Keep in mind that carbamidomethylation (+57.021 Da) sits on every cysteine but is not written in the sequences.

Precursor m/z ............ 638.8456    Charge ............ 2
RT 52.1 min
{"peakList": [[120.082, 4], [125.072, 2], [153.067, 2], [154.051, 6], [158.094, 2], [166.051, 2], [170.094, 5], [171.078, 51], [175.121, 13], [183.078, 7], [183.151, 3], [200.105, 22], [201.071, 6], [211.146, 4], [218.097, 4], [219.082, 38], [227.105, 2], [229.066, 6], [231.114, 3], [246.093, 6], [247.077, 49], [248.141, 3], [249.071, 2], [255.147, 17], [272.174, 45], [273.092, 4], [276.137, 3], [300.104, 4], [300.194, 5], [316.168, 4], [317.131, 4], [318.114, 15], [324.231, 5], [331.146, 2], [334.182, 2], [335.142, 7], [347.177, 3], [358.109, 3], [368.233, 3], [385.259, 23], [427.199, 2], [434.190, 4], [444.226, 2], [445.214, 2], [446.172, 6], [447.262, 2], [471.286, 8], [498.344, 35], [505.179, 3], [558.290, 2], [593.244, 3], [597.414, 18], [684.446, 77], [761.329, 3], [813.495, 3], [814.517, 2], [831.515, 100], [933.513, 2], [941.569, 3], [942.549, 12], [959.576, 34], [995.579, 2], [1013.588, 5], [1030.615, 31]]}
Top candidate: N[+0.9840]MAQFSVLLPR (confidence 99%)
PTMs: deamidation on N1; Bonds covered: 9 of 10; From protein: S-methyl-5'-thioadenosine phosphorylase (MTAP, Q13126); Position in protein: 272-282; Organism: Homo sapiens; Precursor neutral mass: 1275.677 Da; Residues whose order the peaks leave open: N1-M2
What each peak is:
120.082: imm. F
158.094: y1-NH3+
175.121: y1+
183.151: internal LP-CO
200.105: internal AQ
211.146: internal LP
219.082: a2+
229.066: b2-H2O+
247.077: b2+
248.141: internal QF-CO
255.147: y2-NH3+
272.174: y2+
276.137: internal QF
300.104: b3-H2O+
300.194: internal SVL
316.168: internal FSV-H2O
318.114: b3+
324.231: internal LLP
331.146: internal MAQ
334.182: internal FSV
347.177: internal AQF
368.233: y3-NH3+
385.259: y3+
446.172: b4+
447.262: internal FSVL
471.286: y8-H2O++
498.344: y4+
593.244: b5+
597.414: y5+
684.446: y6+
761.329: b7-H2O+
831.515: y7+
941.569: y8-H2O+
942.549: y8-NH3+
959.576: y8+
1013.588: y9-NH3+
1030.615: y9+

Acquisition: Species of origin: Homo sapiens. Digestion enzyme: trypsin. Acquired with HCD fragmentation.